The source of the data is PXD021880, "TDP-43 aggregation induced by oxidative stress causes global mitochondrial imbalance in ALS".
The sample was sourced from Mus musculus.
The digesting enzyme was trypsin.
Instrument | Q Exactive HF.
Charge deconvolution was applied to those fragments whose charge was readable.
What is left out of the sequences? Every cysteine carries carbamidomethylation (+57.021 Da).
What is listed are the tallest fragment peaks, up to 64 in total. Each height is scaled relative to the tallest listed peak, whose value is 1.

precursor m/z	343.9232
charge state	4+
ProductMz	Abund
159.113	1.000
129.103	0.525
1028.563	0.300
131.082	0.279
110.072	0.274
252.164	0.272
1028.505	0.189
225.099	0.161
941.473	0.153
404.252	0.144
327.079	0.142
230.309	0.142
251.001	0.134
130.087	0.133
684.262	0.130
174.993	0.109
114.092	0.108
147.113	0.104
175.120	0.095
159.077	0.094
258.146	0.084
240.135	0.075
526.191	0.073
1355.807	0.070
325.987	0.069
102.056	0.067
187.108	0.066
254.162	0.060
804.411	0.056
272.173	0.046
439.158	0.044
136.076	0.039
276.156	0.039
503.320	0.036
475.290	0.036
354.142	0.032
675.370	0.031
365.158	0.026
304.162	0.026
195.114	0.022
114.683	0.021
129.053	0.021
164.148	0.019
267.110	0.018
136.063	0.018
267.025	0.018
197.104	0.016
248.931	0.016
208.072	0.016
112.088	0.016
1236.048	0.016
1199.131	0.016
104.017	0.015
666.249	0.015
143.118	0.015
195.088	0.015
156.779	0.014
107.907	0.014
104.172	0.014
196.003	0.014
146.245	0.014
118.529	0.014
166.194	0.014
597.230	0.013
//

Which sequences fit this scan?
SVSASHEGDVKEK [secure]

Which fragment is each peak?
147.113	y1
276.156	y2
404.252	y3
503.320	y4
252.164	y4^2
675.370	y6
804.411	y7
941.473	y8
1028.505	y9
187.108	b2
129.103	y1-18
130.087	y1-17
258.146	y2-18
159.113	a2
131.082	int(SA-28)
159.077	int(SA)
197.104	int(SH-28)
225.099	int(SH)
267.110	int(HE)
354.142	int(SHE)
439.158	int(HEGD)
102.056	E immonium
110.072	H immonium

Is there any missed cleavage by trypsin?
1, namely after K11.